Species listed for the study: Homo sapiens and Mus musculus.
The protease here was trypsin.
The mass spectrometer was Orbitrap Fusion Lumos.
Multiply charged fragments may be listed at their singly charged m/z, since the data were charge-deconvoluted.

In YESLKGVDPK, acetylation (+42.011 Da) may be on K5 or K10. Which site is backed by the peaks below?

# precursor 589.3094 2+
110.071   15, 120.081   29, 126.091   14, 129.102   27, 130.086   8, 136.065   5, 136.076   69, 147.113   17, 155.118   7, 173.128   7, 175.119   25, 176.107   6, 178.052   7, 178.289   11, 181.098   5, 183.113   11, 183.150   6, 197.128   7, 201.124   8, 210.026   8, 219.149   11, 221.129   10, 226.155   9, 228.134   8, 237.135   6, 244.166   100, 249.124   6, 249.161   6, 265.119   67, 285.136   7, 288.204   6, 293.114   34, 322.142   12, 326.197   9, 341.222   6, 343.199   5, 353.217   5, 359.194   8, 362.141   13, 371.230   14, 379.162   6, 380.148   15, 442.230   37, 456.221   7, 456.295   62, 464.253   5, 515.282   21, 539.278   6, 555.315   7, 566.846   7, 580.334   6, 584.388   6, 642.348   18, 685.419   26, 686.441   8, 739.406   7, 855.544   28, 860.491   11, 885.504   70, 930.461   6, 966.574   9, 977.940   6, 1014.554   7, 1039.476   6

The modification must be on K5, not on K10, to fit y1+ at 147.113, y2+ at 244.166 and y5+ at 515.282. The position is K5, as in YESLK(ac)GVDPK.

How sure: strong
Peak annotations: 147.11 (y1+), 244.17 (y2+), 359.19 (y3+), 515.28 (y5+), 343.20 (y6++), 885.50 (y8+), 1014.55 (y9+), 293.11 (b2+), 380.15 (b3+), 129.10 (y1-H2O+), 130.09 (y1-NH3+), 226.16 (y2-H2O+), 362.14 (b3-H2O+), 265.12 (a2+), 173.13 (internal-SL-CO), 183.11 (internal-SL-H2O), 201.12 (internal-SL), 228.13 (internal-K(ac)G), 341.22 (internal-LK(ac)G), 353.22 (internal-SLK(ac)-H2O), 371.23 (internal-SLK(ac)), 442.23 (internal-K(ac)GVD), 126.09 (imm(K(ac)-NH3)), 136.08 (imm(Y))